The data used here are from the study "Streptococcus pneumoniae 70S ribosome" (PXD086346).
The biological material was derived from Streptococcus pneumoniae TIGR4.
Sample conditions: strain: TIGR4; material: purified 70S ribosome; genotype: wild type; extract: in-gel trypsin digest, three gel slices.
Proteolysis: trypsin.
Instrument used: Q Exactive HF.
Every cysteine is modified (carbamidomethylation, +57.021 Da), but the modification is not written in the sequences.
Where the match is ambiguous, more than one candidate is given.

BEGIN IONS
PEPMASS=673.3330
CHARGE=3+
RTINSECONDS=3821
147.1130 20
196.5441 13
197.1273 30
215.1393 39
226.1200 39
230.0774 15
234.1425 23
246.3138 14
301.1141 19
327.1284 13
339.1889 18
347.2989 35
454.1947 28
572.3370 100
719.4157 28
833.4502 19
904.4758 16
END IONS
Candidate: ELNDALTNENANFPQLSK (90%)
Monoisotopic mass: 2016.9752 Da | Error: +1.0 ppm | Intensity explained: 74% | Cleavages seen: 6 of 17 | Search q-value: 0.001 | From protein: Peptidyl-prolyl cis-trans isomerase (SP_0771, A0A0H2UPH6) | Stretches of unproven order: E1-N10, P14-L16
Annotated peaks: 572.3370 (y5), 215.1393 (a2), 226.1200 (internal PQ), 719.4157 (y6), 454.1947 (b4-H2O), 234.1425 (y2), 147.1130 (y1), 833.4502 (y7), 301.1141 (internal NDA), 904.4758 (y8), 230.0774 (internal ND)